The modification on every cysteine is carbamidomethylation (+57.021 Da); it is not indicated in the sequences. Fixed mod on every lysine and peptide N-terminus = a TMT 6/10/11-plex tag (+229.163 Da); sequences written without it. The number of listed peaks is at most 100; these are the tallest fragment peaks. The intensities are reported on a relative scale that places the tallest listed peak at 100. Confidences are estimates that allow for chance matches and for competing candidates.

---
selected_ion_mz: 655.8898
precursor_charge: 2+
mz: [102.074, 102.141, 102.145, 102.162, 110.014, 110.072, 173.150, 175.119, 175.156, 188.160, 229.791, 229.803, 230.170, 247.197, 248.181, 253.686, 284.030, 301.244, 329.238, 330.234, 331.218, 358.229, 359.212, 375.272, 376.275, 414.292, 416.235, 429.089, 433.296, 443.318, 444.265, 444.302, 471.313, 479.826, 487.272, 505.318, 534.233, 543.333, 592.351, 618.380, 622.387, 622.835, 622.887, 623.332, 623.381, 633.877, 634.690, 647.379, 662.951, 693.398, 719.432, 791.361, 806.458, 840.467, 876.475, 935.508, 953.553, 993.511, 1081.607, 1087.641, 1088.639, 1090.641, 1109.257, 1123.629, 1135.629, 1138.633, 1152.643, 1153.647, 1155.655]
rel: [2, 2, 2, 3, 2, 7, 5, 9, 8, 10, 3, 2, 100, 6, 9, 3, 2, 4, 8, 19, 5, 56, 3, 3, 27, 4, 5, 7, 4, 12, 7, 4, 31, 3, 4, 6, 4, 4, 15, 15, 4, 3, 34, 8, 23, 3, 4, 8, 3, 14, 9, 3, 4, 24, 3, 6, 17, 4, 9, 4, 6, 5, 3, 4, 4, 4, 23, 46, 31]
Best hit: QIFTSEK [99%]
Mods: only the fixed ones | Elemental formula: C54[13C]8H101N11[15N]2O17 | Error: +0.2 ppm | Share of listed intensity explained: 49% | Bonds covered: 6 of 6 | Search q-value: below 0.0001 | Protein: Stalled ribosome sensor GCN1 (Gcn1, F1LRI5) | Taxon: Rattus norvegicus | Neutral mass: 1309.765 Da
Fragment ions: {"230.170": "tag ion", "330.234": "a1", "358.229": "b1", "376.275": "y1", "443.318": "a2", "471.313": "b2", "505.318": "y2", "592.351": "y3", "618.380": "b3", "647.379": "parent-NH3++", "693.398": "y4", "719.432": "b4", "806.458": "b5", "840.467": "y5", "935.508": "b6", "953.553": "y6"}

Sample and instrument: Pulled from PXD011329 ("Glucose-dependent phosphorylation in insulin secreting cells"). Species of origin: Rattus norvegicus. Peptides were generated by digestion with trypsin. The instrument used was LTQ Orbitrap Elite.